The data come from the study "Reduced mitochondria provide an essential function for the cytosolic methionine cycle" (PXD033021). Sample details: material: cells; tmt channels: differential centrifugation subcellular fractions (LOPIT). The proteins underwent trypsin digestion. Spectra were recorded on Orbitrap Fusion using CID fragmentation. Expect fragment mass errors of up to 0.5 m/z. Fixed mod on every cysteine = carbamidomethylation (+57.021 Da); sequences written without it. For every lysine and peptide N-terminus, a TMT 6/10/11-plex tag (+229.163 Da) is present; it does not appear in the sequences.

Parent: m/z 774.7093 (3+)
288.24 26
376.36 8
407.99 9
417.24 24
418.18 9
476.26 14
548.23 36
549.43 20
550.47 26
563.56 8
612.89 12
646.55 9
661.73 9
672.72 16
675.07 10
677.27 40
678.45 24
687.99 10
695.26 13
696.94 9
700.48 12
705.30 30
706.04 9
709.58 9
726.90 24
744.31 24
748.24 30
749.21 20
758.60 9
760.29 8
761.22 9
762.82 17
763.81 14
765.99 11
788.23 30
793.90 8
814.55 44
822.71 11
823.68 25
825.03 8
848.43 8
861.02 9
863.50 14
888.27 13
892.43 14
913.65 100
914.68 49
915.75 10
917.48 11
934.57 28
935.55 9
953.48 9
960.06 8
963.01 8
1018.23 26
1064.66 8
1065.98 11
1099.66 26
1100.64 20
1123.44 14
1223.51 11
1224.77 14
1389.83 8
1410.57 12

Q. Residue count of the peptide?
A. Residue count: 17.

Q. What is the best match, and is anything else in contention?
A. VDDLAAVWCEWAEMELR
Assignment confidence: confident

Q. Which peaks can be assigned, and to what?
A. 913.65 [b7] | 914.68 [b7 13C] | 814.55 [b6] | 677.27 [y5] | 548.23 [y4] | 788.23 [b11^2] | 705.30 [y10^2] | 748.24 [y6] | 934.57 [y7] | 1018.23 [b15^2] | 288.24 [y2] | 1099.66 [b8] | 550.47 [b8^2] | 823.68 [b12^2] | 417.24 [y3] | 1100.64 [b8 13C] | 888.27 [b13^2] | 695.26 [b10^2] | 917.48 [y7-NH3] | 1223.51 [y9] | 953.48 [b14^2] | 935.55 [y7 13C] | 418.18 [y3 13C]

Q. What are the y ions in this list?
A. y2, y3, y4, y5, y6, y7, y9 and y10.